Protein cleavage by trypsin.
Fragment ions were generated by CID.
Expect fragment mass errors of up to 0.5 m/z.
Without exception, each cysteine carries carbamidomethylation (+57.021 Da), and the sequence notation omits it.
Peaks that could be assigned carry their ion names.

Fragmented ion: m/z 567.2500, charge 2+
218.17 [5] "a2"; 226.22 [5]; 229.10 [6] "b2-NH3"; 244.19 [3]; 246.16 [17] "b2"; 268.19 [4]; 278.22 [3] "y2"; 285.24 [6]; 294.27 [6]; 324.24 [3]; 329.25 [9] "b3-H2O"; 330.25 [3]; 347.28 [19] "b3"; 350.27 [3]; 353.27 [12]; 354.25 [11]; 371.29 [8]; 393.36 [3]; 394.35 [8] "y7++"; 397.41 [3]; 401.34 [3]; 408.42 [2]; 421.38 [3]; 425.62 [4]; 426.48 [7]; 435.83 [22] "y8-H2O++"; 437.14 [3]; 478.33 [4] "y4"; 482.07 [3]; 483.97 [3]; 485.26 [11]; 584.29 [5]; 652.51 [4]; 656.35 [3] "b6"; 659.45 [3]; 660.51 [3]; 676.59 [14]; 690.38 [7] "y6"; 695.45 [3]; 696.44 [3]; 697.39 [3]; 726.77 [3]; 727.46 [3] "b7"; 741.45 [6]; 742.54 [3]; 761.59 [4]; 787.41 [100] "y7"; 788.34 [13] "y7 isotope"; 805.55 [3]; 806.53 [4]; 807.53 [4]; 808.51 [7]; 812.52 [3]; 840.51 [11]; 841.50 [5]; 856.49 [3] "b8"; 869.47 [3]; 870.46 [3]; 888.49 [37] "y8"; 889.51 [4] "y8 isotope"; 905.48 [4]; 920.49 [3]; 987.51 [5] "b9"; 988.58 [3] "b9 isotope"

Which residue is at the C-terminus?
Lysine [K].

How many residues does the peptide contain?
It has 10 residues.

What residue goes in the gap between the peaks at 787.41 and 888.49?
The difference is 101.08, which corresponds to threonine (T), residue mass 101.05.

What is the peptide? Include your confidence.
NMTPPDAEMK 0.99

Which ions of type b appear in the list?
b2, b3, b6, b7, b8 and b9.

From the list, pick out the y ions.
y2, y4, y6, y7 and y8.

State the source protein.
Signal recognition particle protein (srp54, Q6ML93, Bdellovibrio bacteriovorus), residues 371 to 380.